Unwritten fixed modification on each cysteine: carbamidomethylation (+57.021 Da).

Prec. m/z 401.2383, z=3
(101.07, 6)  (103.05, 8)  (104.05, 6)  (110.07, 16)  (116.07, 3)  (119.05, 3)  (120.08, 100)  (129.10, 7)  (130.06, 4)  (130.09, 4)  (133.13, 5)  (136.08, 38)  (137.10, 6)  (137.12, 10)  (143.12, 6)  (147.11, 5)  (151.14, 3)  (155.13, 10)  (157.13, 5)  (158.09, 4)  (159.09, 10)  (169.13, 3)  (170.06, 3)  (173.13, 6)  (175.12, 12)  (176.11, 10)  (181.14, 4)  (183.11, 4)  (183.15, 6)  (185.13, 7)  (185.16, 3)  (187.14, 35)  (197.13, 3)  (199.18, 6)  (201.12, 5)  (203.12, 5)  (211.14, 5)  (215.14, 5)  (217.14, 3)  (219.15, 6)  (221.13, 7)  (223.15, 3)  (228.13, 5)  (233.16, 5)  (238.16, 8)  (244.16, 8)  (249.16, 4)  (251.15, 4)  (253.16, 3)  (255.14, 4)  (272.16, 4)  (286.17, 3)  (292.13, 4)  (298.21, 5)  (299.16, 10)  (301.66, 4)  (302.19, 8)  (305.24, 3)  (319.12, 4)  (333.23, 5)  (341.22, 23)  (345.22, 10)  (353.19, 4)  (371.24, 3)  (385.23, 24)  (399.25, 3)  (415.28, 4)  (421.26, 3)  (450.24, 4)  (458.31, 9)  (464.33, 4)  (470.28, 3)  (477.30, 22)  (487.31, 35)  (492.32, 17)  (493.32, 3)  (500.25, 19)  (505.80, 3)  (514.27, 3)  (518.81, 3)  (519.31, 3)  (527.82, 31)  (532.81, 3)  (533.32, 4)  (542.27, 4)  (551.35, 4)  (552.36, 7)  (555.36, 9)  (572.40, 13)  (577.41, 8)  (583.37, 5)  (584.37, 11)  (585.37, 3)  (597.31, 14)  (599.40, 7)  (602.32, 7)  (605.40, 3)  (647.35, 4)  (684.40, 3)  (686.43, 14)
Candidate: FTIREPLGLR, probability 99%
Mods: none; Monoisotopic mass: 1200.6979 Da; Error: -4.0 ppm; Intensity explained: 26%; Bonds covered: 7 of 9; Protein's organism: Homo sapiens
Peak labels: 120.08 [imm. F], 158.09 [y1-NH3], 175.12 [y1], 221.13 [a2], 345.22 [y3], 371.24 [int(TIR)], 458.31 [y4], 477.30 [y8 2+], 518.81 [y9-H2O 2+], 519.31 [y9-NH3 2+], 527.82 [y9 2+], 555.36 [y5], 647.35 [b5], 684.40 [y6]

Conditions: The sample material stems from Homo sapiens. Sample conditions: material: cultured cells; method: SILAC triplex (light, medium, heavy), Q Exactive HCD DDA; mixed cell types: embryonic stem cells, embryonic stem cell-derived MSC, bone marrow-derived MSC; extract: cytosolic protein fraction; fraction: 12. Digestion: trypsin. The fragments were produced by HCD.